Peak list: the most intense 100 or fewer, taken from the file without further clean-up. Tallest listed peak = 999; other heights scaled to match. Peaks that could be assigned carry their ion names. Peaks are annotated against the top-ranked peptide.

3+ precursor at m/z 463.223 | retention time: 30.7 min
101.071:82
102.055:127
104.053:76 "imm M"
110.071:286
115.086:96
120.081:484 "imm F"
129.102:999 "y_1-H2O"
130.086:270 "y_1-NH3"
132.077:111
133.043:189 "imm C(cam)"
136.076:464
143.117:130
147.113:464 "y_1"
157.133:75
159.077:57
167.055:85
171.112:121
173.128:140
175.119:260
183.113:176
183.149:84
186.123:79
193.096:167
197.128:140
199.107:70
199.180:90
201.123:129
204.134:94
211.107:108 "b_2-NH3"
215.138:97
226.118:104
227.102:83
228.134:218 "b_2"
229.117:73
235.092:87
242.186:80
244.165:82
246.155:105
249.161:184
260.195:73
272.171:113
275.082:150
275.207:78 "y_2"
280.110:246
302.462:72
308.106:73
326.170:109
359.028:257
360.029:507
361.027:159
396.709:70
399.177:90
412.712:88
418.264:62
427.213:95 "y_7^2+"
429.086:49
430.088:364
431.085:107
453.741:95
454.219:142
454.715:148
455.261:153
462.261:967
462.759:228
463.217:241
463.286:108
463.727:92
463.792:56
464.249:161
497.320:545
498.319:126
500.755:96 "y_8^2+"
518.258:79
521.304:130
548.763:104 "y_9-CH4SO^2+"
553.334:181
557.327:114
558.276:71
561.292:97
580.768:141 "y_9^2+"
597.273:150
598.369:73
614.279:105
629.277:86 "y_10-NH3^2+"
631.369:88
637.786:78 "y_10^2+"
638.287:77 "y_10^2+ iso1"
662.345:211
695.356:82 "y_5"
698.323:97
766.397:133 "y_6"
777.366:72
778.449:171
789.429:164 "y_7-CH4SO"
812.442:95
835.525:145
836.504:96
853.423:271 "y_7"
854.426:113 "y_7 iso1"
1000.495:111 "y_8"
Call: LNC[Carbamidomethyl]FSAC[Carbamidomethyl]M[Oxidation]LKK
Conf.: 0.99
Mods: carbamidomethylation on C3, carbamidomethylation on C7 and oxidation on M8
Elemental formula: C58H98N16O17S3
Monoisotopic mass: 1386.6458 Da
Matched intensity: 28%
Cleavages seen: 8 of 10
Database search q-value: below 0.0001
Species: Nasonia vitripennis

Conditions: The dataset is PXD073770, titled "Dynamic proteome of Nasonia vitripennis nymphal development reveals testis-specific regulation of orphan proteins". Sample source (organism): Nasonia vitripennis. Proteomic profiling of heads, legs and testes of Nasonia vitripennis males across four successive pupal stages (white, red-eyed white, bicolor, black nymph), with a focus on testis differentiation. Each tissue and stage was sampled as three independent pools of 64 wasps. Proteolytic enzyme: trypsin. Measurements were performed with Q Exactive HF as the instrument.